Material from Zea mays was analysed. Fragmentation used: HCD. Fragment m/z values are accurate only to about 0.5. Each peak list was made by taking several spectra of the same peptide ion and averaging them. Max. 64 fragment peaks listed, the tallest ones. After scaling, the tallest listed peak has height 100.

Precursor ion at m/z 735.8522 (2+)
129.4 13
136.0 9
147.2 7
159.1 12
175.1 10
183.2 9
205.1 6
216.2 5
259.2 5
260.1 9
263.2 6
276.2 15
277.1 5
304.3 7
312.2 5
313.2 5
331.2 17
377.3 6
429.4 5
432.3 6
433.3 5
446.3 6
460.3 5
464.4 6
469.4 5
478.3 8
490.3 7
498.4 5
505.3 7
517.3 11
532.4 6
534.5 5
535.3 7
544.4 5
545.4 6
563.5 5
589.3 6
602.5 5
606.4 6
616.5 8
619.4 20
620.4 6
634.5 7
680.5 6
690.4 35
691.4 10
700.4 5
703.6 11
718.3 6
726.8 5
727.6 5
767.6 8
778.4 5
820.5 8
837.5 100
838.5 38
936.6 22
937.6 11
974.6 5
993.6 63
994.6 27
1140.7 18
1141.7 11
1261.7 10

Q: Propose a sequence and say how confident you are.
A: ASGDFGVFANTQTR, probability 99%

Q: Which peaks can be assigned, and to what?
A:
837.5 → y7+
993.6 → y9+
838.5 → y7+ isotope
690.4 → y6+
994.6 → y9+ isotope
936.6 → y8+
619.4 → y5+
1140.7 → y10+
331.2 → b4+
276.2 → y2+
159.1 → b2+
937.6 → y8+ isotope
1141.7 → y10+ isotope
517.3 → b6-H2O+
691.4 → y6+ isotope
175.1 → y1+
820.5 → y7-NH3+
616.5 → b7-H2O+
478.3 → b5+
505.3 → y4+
634.5 → b7+
535.3 → b6+
606.4 → a7+
620.4 → y5+ isotope
460.3 → b5-H2O+
259.2 → y2-NH3+
700.4 → y13++
216.2 → b3+

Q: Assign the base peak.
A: The signal at m/z 837.5 corresponds to y7+, namely the last 7 residues (FANTQTR), charge 1+.

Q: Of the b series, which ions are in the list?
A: b2, b3, b4, b5, b6 and b7.

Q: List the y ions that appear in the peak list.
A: y1, y2, y4, y5, y6, y7, y8, y9, y10 and y13.

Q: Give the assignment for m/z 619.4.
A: The ion observed at m/z 619.4 is y5+. It represents the last 5 residues (NTQTR), charge 1+.